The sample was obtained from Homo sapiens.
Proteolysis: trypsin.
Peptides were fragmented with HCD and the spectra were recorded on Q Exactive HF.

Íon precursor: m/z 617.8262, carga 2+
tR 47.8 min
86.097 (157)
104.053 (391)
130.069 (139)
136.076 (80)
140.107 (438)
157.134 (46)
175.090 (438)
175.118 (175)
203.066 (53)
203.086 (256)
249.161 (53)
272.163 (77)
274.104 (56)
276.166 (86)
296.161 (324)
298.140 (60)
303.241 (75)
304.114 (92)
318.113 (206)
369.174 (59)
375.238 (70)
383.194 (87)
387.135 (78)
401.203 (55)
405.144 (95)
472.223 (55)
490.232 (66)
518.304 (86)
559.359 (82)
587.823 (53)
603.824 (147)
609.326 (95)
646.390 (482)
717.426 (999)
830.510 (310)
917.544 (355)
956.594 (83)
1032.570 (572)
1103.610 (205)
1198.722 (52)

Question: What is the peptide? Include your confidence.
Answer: {"MADSLASK(prop)VTR": "90%"}

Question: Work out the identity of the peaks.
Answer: y6 = 717.43, y9 = 1032.57, y5 = 646.39, a2 = 175.09, imm M = 104.05, y8 = 917.54, y7 = 830.51, b2 = 203.09, b3 = 318.11, y10 = 1103.61, y1 = 175.12, imm L/I = 86.10, b4 = 405.14, y2 = 276.17, y4 = 559.36, b4-H2O = 387.14, internal SK(prop) = 272.16, y3 = 375.24, internal ADS = 274.10, internal DS = 203.07